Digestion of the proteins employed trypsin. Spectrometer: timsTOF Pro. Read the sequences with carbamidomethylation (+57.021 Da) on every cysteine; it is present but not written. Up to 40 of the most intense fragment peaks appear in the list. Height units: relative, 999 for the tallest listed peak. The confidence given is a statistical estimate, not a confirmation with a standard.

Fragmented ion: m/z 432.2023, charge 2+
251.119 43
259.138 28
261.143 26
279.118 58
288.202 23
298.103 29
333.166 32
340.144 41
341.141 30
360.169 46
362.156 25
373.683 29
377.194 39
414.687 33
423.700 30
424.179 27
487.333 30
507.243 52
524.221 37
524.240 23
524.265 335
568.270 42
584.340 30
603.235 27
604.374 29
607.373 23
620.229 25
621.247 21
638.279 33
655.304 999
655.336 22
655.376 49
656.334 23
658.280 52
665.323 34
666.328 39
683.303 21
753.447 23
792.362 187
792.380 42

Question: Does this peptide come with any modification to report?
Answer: Nope.

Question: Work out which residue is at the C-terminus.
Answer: R (arginine).

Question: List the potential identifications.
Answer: AHMFMAR
Certainty: near certain

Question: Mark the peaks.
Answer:
y5	655.304
y4	524.265
y6	792.362
internal MF	279.118
y4-NH3	507.243
y3-NH3	360.169
internal MF-CO	251.119
b3	340.144
y3	377.194
y5-NH3	638.279

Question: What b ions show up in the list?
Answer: b3.

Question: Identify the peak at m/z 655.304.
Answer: mz=655.304; ion=y5; description=the last 5 residues (MFMAR), charge 1+

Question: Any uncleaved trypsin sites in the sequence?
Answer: No missed sites.

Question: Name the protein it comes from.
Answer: Zinc protease (CCNA_03509, A0A0H3CBS2), residues 341 to 347.